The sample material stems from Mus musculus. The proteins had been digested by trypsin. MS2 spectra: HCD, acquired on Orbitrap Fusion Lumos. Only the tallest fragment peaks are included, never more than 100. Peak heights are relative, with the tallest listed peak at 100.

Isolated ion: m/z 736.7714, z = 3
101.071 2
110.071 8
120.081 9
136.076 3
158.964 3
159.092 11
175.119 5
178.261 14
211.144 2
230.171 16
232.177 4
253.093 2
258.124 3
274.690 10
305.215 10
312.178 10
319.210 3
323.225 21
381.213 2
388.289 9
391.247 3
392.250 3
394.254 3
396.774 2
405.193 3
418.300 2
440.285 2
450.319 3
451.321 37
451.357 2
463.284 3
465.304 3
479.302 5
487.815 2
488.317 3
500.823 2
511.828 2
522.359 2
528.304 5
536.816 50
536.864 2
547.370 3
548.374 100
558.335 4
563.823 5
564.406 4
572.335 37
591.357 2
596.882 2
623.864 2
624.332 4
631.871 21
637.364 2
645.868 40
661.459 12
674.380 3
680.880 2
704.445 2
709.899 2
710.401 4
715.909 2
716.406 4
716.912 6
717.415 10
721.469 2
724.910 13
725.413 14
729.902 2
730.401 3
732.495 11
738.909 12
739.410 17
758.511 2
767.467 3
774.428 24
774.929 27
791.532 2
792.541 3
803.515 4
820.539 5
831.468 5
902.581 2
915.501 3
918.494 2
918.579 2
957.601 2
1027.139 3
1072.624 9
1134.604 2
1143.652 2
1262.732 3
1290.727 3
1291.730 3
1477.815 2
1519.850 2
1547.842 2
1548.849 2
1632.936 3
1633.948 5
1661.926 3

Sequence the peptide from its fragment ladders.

Precursor m/z 736.7714, charge 3+, neutral mass 2207.292 Da.

Series: y; read from: C-terminus; start: water plus a proton (19.018):
y1 451.321: +432.303 = K(+304.21)
y2 548.374: +97.053 = P
y3 661.459: +113.085 = L/I
y4 732.495: +71.036 = A
y5 918.579: +186.084 = W
What is left from the last y ion to MH+: 1289.72 = a stretch of undetermined residues

Here is the b series, read from the N-terminus and starting from a proton (1.007):
b 721.469: +720.462 = a stretch of undetermined residues
b 820.539: +99.070 = V
b 957.601: +137.062 = H
b 1072.624: +115.023 = D
b 1143.652: +71.028 = A
b 1290.727: +147.075 = F
b 1547.842: +257.115 = possibly A + W, or E + Q (order not shown)
Going from the last b ion to the whole peptide (MH+ minus water): 642.45 = a stretch of undetermined residues

Together the steps give [gap 720.462]VHDAFWALPK(tmtpro), with each open stretch written as its mass. L = Leu or Ile.

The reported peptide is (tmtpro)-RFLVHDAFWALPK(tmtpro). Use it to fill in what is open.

720.462 = (tmtpro)-RFL (calculated 720.461)
Its calculated mass is 2207.286 Da, and the precursor gives 2207.292.

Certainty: 0.99
Fragment annotation:
* 548.374 = y2
* 536.816 = b6²⁺
* 645.868 = b8²⁺
* 451.321 = y1
* 572.335 = b7²⁺
* 774.929 = b10²⁺ isotope
* 774.428 = b10²⁺
* 739.410 = b9²⁺ isotope
* 661.459 = y3
* 738.909 = b9²⁺
* 159.092 = Imm-W
* 732.495 = y4
* 305.215 = intact tag
* 274.690 = y2²⁺
* 1072.624 = b6
* 120.081 = Imm-F
* 110.071 = Imm-H
* 563.823 = b7-NH3²⁺
* 528.304 = b6-NH3²⁺
* 479.302 = b5²⁺
* 820.539 = b4
* 803.515 = b4-NH3
* 792.541 = a4
* 1262.732 = a8
* 1291.730 = b8 isotope
* 405.193 = int AFW
* 730.401 = b9-NH3²⁺
* 1290.727 = b8
* 258.124 = int WA
* 1143.652 = b7
* 918.579 = y5
* 591.357 = b2-NH3
* 721.469 = b3
* 253.093 = int HD
* 1548.849 = b10 isotope
* 957.601 = b5
* 1547.842 = b10
* 211.144 = int LP
* 1519.850 = a10
* 729.902 = b9-H2O²⁺
* 704.445 = b3-NH3